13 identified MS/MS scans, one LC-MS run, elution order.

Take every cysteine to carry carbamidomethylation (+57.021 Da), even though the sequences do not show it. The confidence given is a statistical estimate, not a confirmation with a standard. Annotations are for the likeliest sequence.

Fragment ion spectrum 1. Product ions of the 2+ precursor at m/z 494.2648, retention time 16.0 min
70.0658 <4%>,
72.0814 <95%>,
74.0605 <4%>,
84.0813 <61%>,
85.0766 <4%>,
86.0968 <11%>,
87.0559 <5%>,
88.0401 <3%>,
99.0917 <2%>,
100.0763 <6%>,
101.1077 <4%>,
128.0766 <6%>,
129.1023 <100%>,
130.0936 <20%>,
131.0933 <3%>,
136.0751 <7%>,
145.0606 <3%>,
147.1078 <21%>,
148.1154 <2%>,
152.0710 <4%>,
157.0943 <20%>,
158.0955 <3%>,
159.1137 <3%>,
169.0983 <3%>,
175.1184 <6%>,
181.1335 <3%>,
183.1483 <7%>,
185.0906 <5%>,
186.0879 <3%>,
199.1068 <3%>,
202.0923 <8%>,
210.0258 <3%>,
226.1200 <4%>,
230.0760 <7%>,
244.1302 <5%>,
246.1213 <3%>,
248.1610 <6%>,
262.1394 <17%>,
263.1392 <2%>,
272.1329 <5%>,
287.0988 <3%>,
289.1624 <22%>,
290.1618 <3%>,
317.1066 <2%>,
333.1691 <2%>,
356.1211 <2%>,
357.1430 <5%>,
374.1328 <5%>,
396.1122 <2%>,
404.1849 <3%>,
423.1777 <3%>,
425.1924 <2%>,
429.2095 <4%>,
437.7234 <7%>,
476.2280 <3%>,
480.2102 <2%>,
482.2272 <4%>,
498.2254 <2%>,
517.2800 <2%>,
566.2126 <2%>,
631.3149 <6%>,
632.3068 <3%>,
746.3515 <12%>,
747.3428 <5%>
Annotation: imm. K-NH3 84.0813, imm. L/I 86.0968, imm. N 87.0559, imm. D 88.0401, imm. K 101.1077, y(1)-NH3 158.0955, y(1) 175.1184, y(2)-NH3 272.1329, y(2) 289.1624, y(3) 404.1849, y(7)-NH3^2 429.2095, y(7)^2 437.7234, y(4) 517.2800, y(5) 631.3149, y(6) 746.3515
Match: LKDNLDNR
Chance of being right: 0.90
Molecular formula: C40H70N14O15
Explained intensity: 26%
Source protein: Transcriptional regulator, LysR family protein (SPD_0818, A0A0H2ZM26)
Precursor neutral mass: 986.515 Da
Stretches of unproven order: none

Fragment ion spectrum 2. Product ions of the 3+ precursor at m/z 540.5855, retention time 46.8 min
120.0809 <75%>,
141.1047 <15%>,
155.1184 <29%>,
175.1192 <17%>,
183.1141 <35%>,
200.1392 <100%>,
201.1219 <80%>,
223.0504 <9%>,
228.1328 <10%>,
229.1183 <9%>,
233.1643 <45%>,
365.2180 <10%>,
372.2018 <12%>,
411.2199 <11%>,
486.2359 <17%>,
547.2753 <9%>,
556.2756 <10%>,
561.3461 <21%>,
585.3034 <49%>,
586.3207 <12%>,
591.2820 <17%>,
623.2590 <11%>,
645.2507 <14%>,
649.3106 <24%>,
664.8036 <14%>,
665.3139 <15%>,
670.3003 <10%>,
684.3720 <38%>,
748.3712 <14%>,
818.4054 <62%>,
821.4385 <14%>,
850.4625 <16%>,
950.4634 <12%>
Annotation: imm. F 120.0809, y(1) 175.1192, a(2) 200.1392, b(2) 228.1328, y(3)-CH4SO 372.2018, y(5) 649.3106, y(6) 748.3712, y(7)-CH4SO 821.4385
Match: NLFACEHVVNNM(+15.99)R
Chance of being right: 0.90
Molecular formula: C67H106N22O21S2
Explained intensity: 32%
Source protein: Aldehyde-alcohol dehydrogenase (adhE, A0A0H2ZM56)
Precursor neutral mass: 1618.735 Da
Stretches of unproven order: N1-L2, F3-H7, V9-M12

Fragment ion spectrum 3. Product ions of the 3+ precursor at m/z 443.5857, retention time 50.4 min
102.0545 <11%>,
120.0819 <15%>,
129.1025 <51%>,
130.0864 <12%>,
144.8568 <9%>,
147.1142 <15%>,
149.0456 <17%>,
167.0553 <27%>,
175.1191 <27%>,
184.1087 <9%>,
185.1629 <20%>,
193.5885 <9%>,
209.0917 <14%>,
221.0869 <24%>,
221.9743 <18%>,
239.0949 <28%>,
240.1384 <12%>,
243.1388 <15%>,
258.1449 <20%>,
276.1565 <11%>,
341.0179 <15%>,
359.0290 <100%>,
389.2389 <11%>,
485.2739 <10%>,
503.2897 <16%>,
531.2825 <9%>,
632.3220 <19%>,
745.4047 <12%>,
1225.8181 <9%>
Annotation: imm. E 102.0545, y(1)-H2O 129.1025, y(1)-NH3 130.0864, y(1) 147.1142, b(4)^2 243.1388, y(2)-H2O 258.1449, y(2) 276.1565, y(3) 389.2389, b(4) 485.2739, y(4) 503.2897, y(5) 632.3220, y(6) 745.4047
Match: INKEVIENLEK
Chance of being right: 0.99
Molecular formula: C58H101N15O20
Explained intensity: 36%
Source protein: PTS system sucrose-specific EIIBCA component (SPD_1532, A0A0H2ZRJ4)
Precursor neutral mass: 1327.735 Da
Stretches of unproven order: I1-E4

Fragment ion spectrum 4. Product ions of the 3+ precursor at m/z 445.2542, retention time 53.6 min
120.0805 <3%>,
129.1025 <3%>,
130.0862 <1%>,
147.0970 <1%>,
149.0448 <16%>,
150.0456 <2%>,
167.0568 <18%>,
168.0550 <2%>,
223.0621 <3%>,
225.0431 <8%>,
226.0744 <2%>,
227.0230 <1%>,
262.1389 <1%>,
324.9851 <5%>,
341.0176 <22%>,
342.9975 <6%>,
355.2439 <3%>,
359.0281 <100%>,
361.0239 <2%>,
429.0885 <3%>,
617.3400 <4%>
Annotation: b(2)-NH3^2 120.0805, y(1)-H2O 129.1025, y(1)-NH3 130.0862, y(2) 262.1389, b(3) 355.2439, b(5) 617.3400
Match: RVVFDVDKIDK
Chance of being right: 0.90
Molecular formula: C60H100N16O18
Explained intensity: 7%
Source protein: Anaerobic ribonucleoside-triphosphate reductase (nrdD, A0A0H2ZR20)
Precursor neutral mass: 1332.741 Da
Stretches of unproven order: R1-V3, F4-D5, V6-I9, D10-K11

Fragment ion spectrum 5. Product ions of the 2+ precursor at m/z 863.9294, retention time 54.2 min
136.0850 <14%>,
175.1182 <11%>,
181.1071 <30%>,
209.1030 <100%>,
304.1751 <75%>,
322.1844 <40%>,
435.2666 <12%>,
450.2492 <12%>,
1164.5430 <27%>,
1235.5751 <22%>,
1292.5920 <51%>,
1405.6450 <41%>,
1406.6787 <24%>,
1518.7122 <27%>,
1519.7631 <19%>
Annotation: y(1) 175.1182, a(2) 181.1071, b(2) 209.1030, b(3)-H2O 304.1751, b(3) 322.1844, b(4) 435.2666, y(10) 1164.5430, y(11) 1235.5751, y(12) 1292.5920, y(13) 1405.6450
Match: HALLGAGIESSHSYER
Chance of being right: 0.90
Molecular formula: C74H115N23O25
Explained intensity: 81%
Source protein: Uncharacterized protein (SPD_0547, A0A0H2ZNC3)
Precursor neutral mass: 1725.844 Da
Stretches of unproven order: H1-A2, G7-E15

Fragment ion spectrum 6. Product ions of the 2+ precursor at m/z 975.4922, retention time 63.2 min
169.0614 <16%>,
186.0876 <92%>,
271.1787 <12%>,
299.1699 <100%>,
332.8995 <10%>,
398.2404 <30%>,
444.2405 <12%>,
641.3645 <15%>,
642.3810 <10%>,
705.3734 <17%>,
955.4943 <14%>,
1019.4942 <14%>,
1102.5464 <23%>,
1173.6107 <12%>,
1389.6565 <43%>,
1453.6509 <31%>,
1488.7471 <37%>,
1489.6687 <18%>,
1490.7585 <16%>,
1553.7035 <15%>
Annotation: b(2)-NH3 169.0614, b(2) 186.0876, a(3) 271.1787, b(3) 299.1699, b(4) 398.2404, y(6) 705.3734, y(9)-CH4SO 955.4943, y(9) 1019.4942, y(14)-CH4SO 1488.7471
Match: ANLVVSEAFANEGPTM(+15.99)KR
Chance of being right: 0.90
Molecular formula: C83H136N24O28S
Explained intensity: 62%
Source protein: Large ribosomal subunit protein uL22 (rplV, Q04MN1)
Precursor neutral mass: 1948.970 Da
Stretches of unproven order: A1-N2, V5-F9, A10-E12, G13-R18

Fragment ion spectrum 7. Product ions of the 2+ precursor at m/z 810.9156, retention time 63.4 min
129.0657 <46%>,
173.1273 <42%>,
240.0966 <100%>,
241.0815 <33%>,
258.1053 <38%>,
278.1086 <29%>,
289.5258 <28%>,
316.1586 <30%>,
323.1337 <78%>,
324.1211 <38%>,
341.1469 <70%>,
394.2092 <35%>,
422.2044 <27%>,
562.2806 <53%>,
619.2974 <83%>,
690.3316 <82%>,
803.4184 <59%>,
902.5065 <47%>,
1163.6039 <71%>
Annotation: internal-AG 129.0657, b(2)-H2O 240.0966, b(2)-NH3 241.0815, b(2) 258.1053, b(3)-H2O 341.1469, y(5) 562.2806, y(6) 619.2974, y(7) 690.3316, y(8) 803.4184, y(9) 902.5065, y(12) 1163.6039
Match: EQTVGGFVLAGSAQEK
Chance of being right: 0.90
Molecular formula: C70H113N19O25
Explained intensity: 69%
Source protein: Co-chaperonin GroES (groES, Q04IQ2)
Precursor neutral mass: 1619.817 Da
Stretches of unproven order: E1-Q2, T3-V4, G5-F7, S12-K16

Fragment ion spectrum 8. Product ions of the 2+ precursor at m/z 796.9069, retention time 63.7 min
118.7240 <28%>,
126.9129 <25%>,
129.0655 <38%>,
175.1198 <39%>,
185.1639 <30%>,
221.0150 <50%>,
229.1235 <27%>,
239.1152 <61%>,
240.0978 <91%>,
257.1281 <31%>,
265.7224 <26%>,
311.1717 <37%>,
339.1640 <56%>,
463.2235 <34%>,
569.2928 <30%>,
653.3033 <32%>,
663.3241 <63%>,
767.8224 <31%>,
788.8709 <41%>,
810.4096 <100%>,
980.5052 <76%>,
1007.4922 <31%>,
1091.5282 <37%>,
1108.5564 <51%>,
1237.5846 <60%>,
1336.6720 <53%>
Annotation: y(1) 175.1198, b(2)-H2O 239.1152, b(2)-NH3 240.0978, b(2) 257.1281, b(3)-NH3 339.1640, y(4) 463.2235, y(7) 810.4096, y(9) 980.5052, y(10)-NH3 1091.5282, y(10) 1108.5564, y(12) 1336.6720
Match: QQVEQGIFSISSNR
Chance of being right: 0.90
Molecular formula: C67H109N21O24
Explained intensity: 53%
Source protein: Alpha-galactosidase (aga, A0A0H2ZLX3)
Precursor neutral mass: 1591.799 Da
Stretches of unproven order: V3-E4, G6-I7, F8-I10, S11-N13

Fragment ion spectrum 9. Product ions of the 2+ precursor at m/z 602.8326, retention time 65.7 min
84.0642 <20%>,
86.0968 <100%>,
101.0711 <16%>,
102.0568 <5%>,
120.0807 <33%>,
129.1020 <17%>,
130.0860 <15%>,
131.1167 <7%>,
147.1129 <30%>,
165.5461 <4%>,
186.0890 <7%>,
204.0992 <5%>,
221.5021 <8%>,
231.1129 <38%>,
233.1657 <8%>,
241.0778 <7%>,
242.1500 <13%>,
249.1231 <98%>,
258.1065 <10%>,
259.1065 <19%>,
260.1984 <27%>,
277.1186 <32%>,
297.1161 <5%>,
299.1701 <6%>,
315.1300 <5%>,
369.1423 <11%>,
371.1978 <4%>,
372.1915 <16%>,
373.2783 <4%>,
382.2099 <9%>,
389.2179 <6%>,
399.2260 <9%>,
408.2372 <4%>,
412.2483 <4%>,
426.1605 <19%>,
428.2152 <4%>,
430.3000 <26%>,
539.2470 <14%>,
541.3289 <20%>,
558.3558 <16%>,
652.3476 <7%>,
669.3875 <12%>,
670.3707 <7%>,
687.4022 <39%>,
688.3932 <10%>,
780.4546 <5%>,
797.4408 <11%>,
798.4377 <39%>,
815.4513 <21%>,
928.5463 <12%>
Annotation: imm. L/I 86.0968, imm. Q 101.0711, a(1) 102.0568, imm. F 120.0807, y(1)-H2O 129.1020, y(1)-NH3 130.0860, y(1) 147.1129, internal-QG 186.0890, internal-LQ 242.1500, a(2) 249.1231, internal-QE 258.1065, b(2)-H2O 259.1065, y(2) 260.1984, b(2) 277.1186, internal-QGL 299.1701, internal-EQG 315.1300, b(3)-H2O 372.1915, y(3) 373.2783, internal-FLQ 389.2179, y(7)-H2O^2 399.2260, y(7)^2 408.2372, internal-EQGL 428.2152, y(4) 430.3000, y(5)-NH3 541.3289, y(5) 558.3558, y(6)-H2O 669.3875, y(6)-NH3 670.3707, y(6) 687.4022, y(7)-H2O 797.4408, y(7)-NH3 798.4377, y(7) 815.4513, y(8) 928.5463
Match: EFLQEQGLLK
Chance of being right: 0.99
Molecular formula: C55H89N13O17
Explained intensity: 78%
Source protein: Ergothioneine transporter EgtUBC (egtUBC, A0A0H2ZQB9)
Precursor neutral mass: 1203.651 Da
Stretches of unproven order: E1-F2

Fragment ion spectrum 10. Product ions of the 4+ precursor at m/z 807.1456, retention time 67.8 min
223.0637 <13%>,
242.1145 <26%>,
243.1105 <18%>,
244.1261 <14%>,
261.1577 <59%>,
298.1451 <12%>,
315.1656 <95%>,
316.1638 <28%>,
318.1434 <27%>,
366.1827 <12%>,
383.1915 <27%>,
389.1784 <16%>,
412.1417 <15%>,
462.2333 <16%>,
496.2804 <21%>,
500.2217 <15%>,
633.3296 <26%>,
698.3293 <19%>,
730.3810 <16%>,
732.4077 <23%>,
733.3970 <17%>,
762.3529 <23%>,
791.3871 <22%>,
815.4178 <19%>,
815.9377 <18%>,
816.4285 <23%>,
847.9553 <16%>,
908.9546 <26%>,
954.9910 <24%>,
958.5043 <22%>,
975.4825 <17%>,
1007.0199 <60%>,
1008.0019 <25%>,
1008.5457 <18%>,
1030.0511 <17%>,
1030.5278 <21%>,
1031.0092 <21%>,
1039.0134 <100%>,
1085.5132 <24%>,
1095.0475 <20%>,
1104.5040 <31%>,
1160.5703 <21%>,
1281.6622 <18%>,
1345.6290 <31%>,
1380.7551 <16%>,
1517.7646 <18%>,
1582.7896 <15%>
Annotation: y(2)-NH3 244.1261, y(2) 261.1577, b(3)-NH3 298.1451, b(3) 315.1656, internal-PAVD 383.1915, b(4) 462.2333, internal-PAVDIH 633.3296, y(7) 762.3529, y(14)^2 791.3871, y(17)^2 954.9910, y(19)-CH4SO^2 1007.0199, y(19)-NH3^2 1030.5278, y(19)^2 1039.0134, y(10) 1104.5040, y(12) 1345.6290
Match: SQVFSTAADNQPAVDIHVLQGERPM(+15.99)AADNK
Chance of being right: 0.90
Molecular formula: C136H217N41O48S
Explained intensity: 48%
Source protein: Chaperone protein DnaK (dnaK, Q04LY0)
Precursor neutral mass: 3224.553 Da
Stretches of unproven order: S1-V3, S5-Q11, P12-A13, V14-I16, H17-V18, L19-Q20, G21-R23, P24-D28, N29-K30

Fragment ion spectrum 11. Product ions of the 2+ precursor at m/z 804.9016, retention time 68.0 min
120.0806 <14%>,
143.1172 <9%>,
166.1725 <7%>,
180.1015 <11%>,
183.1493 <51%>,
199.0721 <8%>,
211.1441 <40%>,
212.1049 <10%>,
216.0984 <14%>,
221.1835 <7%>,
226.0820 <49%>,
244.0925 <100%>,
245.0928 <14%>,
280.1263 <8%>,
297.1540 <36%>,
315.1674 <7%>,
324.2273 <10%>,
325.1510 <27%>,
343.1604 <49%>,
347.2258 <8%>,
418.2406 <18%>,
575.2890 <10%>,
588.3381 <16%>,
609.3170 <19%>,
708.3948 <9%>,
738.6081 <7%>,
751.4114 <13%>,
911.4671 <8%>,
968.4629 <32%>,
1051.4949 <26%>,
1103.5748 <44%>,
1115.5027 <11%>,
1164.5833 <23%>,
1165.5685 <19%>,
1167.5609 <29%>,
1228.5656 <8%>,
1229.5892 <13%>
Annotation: imm. F 120.0806, a(2) 216.0984, b(2)-H2O 226.0820, b(2) 244.0925, a(3) 315.1674, b(3)-H2O 325.1510, b(3) 343.1604, y(3) 347.2258, y(10)-H2O^2 575.2890, y(5) 609.3170, y(6) 708.3948, y(10) 1167.5609
Match: ENVVPNTM(+15.99)VFDSIK
Chance of being right: 0.90
Molecular formula: C70H113N17O24S
Explained intensity: 43%
Source protein: Ribonucleoside-diphosphate reductase (nrdE, A0A0H2ZNG8)
Precursor neutral mass: 1607.789 Da
Stretches of unproven order: E1-N2, P5-M8, F10-D11, S12-K14

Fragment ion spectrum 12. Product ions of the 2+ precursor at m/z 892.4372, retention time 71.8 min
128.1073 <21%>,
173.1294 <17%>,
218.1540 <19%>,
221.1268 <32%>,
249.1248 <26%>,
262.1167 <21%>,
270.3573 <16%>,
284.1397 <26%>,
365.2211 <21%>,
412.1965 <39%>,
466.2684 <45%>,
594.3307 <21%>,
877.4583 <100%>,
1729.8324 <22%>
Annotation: a(2) 173.1294, y(2) 218.1540, internal-TF 249.1248, internal-PW 284.1397, y(3) 365.2211, y(4) 466.2684, y(5) 594.3307, y(7) 877.4583
Match: VTFNDTTQPWQTFAK
Chance of being right: 0.90
Molecular formula: C82H118N20O25
Explained intensity: 64%
Source protein: Immunoglobulin A1 protease (iga, Q97QP7)
Precursor neutral mass: 1782.860 Da
Stretches of unproven order: V1-Q8, P9-W10, A14-K15

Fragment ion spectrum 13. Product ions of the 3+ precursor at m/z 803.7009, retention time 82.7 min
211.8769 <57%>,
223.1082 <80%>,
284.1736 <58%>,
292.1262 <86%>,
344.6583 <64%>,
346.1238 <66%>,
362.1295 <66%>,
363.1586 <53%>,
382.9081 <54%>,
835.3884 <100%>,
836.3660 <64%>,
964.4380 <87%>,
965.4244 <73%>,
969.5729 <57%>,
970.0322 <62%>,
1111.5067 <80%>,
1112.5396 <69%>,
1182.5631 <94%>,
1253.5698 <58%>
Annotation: a(2) 223.1082, y(2) 284.1736, internal-SEE 346.1238, b(3)-H2O 362.1295, y(7) 835.3884, y(8) 964.4380, y(9) 1111.5067, y(10) 1182.5631, y(11) 1253.5698
Match: YSEETIYQAAAAFEATTDYHK
Chance of being right: 0.90
Molecular formula: C108H153N25O38
Explained intensity: 52%
Source protein: Glutamyl-tRNA(Gln) amidotransferase subunit A (gatA, Q97SE6)
Precursor neutral mass: 2408.081 Da
Stretches of unproven order: Y1-A10, A15-Y19, H20-K21

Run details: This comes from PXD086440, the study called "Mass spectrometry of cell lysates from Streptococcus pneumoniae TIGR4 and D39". Species listed for the study: Streptococcus pneumoniae TIGR4 and Streptococcus pneumoniae D39. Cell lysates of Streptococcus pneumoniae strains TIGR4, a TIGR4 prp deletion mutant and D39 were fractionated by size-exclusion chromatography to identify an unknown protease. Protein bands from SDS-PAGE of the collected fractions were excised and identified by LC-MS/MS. Recorded for this sample: strain: TIGR4; genotype: wild type; material: cell lysate; extract: size-exclusion fractions 4-5, >10 kDa, SDS-PAGE band. The digest was prepared with trypsin. The spectra were recorded on Q Exactive HF.